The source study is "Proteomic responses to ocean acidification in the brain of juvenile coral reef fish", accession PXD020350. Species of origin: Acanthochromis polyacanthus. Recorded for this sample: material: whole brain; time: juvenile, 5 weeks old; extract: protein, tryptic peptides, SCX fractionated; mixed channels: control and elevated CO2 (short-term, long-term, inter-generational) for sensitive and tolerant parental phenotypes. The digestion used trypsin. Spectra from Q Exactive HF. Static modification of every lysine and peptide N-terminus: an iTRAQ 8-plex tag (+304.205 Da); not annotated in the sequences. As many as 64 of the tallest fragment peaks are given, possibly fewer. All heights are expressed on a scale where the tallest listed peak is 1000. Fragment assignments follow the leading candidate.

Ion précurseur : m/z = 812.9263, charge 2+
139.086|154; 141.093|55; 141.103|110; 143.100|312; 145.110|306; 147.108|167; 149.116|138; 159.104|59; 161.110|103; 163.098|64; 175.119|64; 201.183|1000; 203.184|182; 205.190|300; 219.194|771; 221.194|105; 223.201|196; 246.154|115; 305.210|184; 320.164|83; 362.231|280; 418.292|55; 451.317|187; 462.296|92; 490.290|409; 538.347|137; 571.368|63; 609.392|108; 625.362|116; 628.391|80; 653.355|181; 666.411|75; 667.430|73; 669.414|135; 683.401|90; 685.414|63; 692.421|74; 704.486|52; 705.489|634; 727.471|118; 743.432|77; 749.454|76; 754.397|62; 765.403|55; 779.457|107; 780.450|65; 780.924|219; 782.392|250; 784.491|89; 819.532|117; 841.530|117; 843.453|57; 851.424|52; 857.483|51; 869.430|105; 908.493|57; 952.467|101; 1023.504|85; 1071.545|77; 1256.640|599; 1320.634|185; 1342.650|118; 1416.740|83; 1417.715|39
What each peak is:
- 451.32: y1 +K
- 538.35: y2 +S
- 609.39: y3 +A
- 843.45: y5 +SM(+15.99)
- 362.23: b1 +G
- 490.29: b2 +Q
- 653.36: b3 +Y
- 782.39: b4 +E
- 869.43: b5 +S
- 692.42: y4-CH4SO
- 779.46: y5-CH4SO
- 908.49: y6-CH4SO
- 851.42: b5-H2O
- 952.47: b6-CH4SO
- 1023.50: b7-CH4SO
- 462.30: a2
- 625.36: a3
- 754.40: a4
- 780.92: precursor-CH4SO²⁺
- 305.21: tag ion
Rank 1: GQYESM(+15.99)ASK (prob. 99%)
Precursor mass error: -0.5 ppm
Share of listed intensity explained: 28%
Bond coverage: 8 of 8
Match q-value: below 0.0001
Protein match: Internexin neuronal intermediate filament protein, alpha b (A0A3Q1F529)
Protein positions: 264-272